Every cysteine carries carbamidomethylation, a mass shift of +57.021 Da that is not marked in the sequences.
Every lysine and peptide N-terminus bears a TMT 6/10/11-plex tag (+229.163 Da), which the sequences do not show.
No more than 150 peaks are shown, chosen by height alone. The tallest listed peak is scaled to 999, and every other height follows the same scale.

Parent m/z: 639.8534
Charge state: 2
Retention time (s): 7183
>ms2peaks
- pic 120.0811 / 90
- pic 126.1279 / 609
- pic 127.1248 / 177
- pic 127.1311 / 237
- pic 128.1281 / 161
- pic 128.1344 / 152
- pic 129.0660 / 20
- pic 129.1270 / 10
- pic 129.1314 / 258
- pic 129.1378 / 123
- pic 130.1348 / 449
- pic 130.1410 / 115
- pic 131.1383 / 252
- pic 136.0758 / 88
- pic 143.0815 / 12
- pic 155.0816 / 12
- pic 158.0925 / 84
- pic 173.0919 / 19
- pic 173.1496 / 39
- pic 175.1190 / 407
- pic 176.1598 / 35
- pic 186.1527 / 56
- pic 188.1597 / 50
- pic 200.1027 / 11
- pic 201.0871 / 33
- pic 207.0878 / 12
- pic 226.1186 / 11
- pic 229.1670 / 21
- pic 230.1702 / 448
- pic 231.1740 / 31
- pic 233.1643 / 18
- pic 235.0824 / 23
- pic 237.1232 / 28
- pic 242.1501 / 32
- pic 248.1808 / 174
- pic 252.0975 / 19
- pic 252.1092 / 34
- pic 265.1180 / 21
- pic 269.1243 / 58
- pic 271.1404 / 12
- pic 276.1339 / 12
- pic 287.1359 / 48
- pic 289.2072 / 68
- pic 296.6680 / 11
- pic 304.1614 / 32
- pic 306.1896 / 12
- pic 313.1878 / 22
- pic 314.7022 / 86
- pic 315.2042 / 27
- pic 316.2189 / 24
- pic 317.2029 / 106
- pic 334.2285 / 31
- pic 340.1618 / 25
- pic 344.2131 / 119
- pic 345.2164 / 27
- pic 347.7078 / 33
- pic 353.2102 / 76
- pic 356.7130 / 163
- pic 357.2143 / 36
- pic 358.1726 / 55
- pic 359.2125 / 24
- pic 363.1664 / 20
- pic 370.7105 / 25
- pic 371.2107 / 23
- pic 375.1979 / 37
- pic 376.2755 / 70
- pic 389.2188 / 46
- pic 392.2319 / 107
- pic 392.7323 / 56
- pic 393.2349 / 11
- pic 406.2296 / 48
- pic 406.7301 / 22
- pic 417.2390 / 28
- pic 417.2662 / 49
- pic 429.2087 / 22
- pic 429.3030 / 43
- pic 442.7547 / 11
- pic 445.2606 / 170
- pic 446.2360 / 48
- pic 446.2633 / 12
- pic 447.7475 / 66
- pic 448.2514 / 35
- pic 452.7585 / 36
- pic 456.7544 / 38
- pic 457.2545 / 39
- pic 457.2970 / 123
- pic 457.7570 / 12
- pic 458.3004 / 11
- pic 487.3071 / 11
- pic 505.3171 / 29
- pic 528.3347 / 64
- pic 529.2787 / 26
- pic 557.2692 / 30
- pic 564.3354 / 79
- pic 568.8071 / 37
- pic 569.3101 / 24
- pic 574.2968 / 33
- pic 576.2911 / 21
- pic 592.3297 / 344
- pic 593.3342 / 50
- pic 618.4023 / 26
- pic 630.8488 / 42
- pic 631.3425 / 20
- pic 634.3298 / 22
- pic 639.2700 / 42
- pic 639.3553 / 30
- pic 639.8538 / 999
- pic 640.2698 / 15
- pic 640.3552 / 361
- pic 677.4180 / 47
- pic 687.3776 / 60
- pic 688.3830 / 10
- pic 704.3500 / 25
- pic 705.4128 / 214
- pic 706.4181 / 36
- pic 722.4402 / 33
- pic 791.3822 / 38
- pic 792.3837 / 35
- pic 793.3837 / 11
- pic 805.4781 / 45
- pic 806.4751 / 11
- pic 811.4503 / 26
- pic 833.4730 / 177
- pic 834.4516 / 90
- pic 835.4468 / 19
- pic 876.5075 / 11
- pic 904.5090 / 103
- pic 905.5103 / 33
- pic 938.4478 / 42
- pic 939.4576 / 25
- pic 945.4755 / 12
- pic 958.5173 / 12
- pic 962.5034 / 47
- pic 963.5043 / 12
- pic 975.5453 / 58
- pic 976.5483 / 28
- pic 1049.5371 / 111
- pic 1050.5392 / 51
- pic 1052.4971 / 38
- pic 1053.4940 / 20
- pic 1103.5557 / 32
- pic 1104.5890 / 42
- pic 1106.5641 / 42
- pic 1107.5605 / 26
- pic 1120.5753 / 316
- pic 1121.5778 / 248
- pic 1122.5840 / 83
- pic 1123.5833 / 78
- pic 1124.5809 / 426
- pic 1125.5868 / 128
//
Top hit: SQFLQAAER
Conf.: firm
Lower-ranked matches: none
Modified residues: only the fixed ones; Chemical formula: C53[13C]4H92N15[15N]O17; Matched intensity: 62%; Bond coverage: 8 of 8; Taxon: Homo sapiens; Observed mass: 1277.692 Da; Specificity: one end was not made by the enzyme
Peak assignments: imm F at 120.0811; reporter at 126.1279; reporter at 127.1248; reporter at 127.1311; reporter at 128.1281; reporter at 128.1344; reporter at 129.1270; reporter at 129.1314; reporter at 129.1378; reporter at 130.1348; reporter at 130.1410; reporter at 131.1383; y1-NH3 at 158.0925; y1 at 175.1190; tag ion at 230.1702; tag ion M+1 at 231.1740; internal-QAA at 271.1404; y2-NH3 at 287.1359; a1 at 289.2072; y2 at 304.1614; internal-LQA at 313.1878; b1 at 317.2029; y3-NH3 at 358.1726; y3 at 375.1979; internal-QFL at 389.2188; a2 at 417.2662; y4-NH3 at 429.2087; b2 at 445.2606; y4 at 446.2360; b2 M+1 at 446.2633; y5-NH3 at 557.2692; a3 at 564.3354; y5 at 574.2968; b3 at 592.3297; b3 M+1 at 593.3342; precursor-H2O++ at 630.8488; precursor-NH3++ at 631.3425; precursor++ at 639.8538; precursor++ M+1 at 640.3552; a4 at 677.4180; y6 at 687.3776; y6 M+1 at 688.3830; b4 at 705.4128; b4 M+1 at 706.4181; a5 at 805.4781; a5 M+1 at 806.4751; b5 at 833.4730; y7 at 834.4516; b6 at 904.5090; b6 M+1 at 905.5103; y8-NH3 at 945.4755; b7-NH3 at 958.5173; y8 at 962.5034; y8 M+1 at 963.5043; b7 at 975.5453; b7 M+1 at 976.5483; b8 at 1104.5890

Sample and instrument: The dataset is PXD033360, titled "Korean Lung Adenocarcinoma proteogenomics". The sample under study is from Homo sapiens. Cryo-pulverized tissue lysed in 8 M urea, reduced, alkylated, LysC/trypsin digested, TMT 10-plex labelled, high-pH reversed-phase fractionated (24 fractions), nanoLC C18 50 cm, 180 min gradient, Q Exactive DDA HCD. The sample: material: lung tissue; clinical group: never-smoker lung adenocarcinoma without EGFR or ALK alteration; extract: tryptic peptides, high-pH reversed-phase fraction, global proteome; fraction: 21. Protease used: trypsin. Tandem mass spectra were obtained on Q Exactive by means of HCD fragmentation.